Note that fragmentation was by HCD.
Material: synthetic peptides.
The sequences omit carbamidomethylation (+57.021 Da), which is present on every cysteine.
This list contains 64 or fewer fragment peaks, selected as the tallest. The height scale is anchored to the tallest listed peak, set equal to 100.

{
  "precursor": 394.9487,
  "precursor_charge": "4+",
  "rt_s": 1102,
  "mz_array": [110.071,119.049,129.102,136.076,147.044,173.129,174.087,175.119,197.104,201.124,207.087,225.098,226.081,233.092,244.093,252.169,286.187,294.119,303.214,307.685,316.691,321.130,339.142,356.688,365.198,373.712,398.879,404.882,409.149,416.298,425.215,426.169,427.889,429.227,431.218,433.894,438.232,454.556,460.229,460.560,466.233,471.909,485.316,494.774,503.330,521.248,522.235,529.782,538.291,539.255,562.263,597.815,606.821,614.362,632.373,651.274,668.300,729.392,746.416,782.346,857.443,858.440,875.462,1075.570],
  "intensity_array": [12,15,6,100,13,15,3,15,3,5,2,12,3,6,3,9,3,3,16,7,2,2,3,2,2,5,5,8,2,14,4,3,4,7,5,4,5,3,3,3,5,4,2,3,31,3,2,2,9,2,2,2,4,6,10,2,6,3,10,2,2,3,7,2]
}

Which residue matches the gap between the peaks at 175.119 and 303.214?
Gap of 128.095 observed, consistent with residue mass 128.095 for lysine (K).

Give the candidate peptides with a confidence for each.
* YNSHSLENESIKR, probability 0.99

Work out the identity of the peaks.
175.12 -> y1+, 303.21 -> y2+, 416.30 -> y3+, 503.33 -> y4+, 252.17 -> y4++, 632.37 -> y5+, 316.69 -> y5++, 746.42 -> y6+, 373.71 -> y6++, 875.46 -> y7+, 438.23 -> y7++, 494.77 -> y8++, 1075.57 -> y9+, 538.29 -> y9++, 606.82 -> y10++, 404.88 -> y10+++, 433.89 -> y11+++, 471.91 -> y12+++, 286.19 -> y2-NH3+, 485.32 -> y4-H2O+, 614.36 -> y5-H2O+, 307.69 -> y5-H2O++, 729.39 -> y6-NH3+, 365.20 -> y6-NH3++, 857.44 -> y7-H2O+, 858.44 -> y7-NH3+, 429.23 -> y7-H2O++, 529.78 -> y9-NH3++, 597.82 -> y10-H2O++, 173.13 -> internal-SL-CO, 197.10 -> internal-SH-CO, 201.12 -> internal-SL, 207.09 -> internal-SH-H2O, 225.10 -> internal-SH, 226.08 -> internal-EN-H2O, 244.09 -> internal-EN, 321.13 -> internal-NSH-H2O, 339.14 -> internal-NSH, 425.22 -> internal-SHSL, 110.07 -> imm H, 136.08 -> imm Y